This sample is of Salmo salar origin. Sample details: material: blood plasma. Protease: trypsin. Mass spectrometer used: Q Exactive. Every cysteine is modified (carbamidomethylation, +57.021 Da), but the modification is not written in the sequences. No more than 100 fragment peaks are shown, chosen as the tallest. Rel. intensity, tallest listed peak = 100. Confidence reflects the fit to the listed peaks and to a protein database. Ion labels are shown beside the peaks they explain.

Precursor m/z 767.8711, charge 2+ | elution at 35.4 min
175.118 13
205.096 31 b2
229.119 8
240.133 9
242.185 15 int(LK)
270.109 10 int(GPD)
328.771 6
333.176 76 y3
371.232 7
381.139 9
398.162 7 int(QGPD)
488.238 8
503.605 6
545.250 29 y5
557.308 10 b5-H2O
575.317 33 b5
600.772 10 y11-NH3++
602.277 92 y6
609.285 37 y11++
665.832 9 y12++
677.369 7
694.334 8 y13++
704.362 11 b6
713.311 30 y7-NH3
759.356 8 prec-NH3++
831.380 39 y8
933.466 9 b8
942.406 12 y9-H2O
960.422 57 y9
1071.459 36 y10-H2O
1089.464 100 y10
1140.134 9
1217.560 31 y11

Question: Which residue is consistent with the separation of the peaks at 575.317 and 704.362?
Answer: The gap amounts to 129.045; the matching residue is glutamate (E) at residue mass 129.043.

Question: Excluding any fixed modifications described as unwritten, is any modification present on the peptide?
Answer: No, none.

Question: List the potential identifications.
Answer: FGLKEETQGPDGEK
Conf.: 0.99
Alternatives: nothing close

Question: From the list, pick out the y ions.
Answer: y3, y5, y6, y8, y9, y10, y11, y12 and y13.

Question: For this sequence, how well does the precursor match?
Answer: m/z (calc) = 767.8728; error = -2.2 ppm.